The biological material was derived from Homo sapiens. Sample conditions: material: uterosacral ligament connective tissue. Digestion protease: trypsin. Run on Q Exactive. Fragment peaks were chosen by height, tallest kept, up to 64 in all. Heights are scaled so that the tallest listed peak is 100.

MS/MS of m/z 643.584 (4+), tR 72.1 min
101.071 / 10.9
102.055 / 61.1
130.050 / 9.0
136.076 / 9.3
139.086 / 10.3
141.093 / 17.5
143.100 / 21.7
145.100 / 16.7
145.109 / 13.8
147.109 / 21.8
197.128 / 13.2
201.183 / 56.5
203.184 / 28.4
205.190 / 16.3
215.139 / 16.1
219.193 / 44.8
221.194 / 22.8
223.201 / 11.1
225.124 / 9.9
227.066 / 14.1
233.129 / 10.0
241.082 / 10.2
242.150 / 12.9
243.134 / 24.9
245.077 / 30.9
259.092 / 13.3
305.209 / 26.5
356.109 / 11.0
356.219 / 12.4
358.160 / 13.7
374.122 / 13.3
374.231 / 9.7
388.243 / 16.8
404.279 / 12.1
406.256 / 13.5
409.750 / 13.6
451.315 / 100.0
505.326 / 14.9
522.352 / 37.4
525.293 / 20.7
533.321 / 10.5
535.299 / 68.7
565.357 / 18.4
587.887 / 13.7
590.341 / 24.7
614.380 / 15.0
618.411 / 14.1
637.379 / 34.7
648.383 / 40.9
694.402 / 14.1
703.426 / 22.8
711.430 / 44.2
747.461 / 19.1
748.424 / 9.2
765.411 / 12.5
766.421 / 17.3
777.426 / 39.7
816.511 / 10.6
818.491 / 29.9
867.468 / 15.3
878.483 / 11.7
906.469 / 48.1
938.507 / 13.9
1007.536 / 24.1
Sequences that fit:
1. (itraq8)-TQ(deam)LEELEDELQATEDAK(itraq8), confident, 99%
Modified residues: an iTRAQ 8-plex tag on the N-terminus, deamidation on Q2 and an iTRAQ 8-plex tag on K17
Formula: C95[13C]14H179N25[15N]2O43
Monoisotopic mass: 2570.3060 Da
Matched intensity: 39%
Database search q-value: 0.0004
Residues whose order the peaks leave open: L6-Q11
Peak identities: {"451.315": "y1", "535.299": "b2", "102.055": "immonium E", "906.469": "b5", "648.383": "b3", "777.426": "b4", "522.352": "y2", "637.379": "y3", "305.209": "whole tag", "766.421": "y4", "867.468": "y5", "505.326": "y2-NH3", "938.507": "y6", "358.160": "internal LED", "406.256": "b1", "101.071": "immonium Q"}